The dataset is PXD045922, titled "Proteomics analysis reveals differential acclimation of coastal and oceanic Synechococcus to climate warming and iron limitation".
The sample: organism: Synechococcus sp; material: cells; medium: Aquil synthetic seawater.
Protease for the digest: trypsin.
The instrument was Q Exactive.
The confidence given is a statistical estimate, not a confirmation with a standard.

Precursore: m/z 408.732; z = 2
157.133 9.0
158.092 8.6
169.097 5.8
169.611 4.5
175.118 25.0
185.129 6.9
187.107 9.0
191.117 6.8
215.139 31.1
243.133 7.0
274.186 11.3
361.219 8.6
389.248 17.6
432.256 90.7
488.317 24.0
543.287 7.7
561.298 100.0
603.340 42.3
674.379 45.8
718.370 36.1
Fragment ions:
175.12 y1 +R
274.19 y2 +V
361.22 y3 +S
432.26 y4 +A
561.30 y5 +E
674.38 y6 +L
158.09 y1-17
157.13 int. AL-28
169.10 int. SV-18
185.13 int. AL
187.11 int. SV
215.14 int. LE-28
243.13 int. LE
Assignment: AALEASVR (high, 99%)
PTMs: none | Backbone bonds with an ion: 6 of 7 | Order taken from the database: none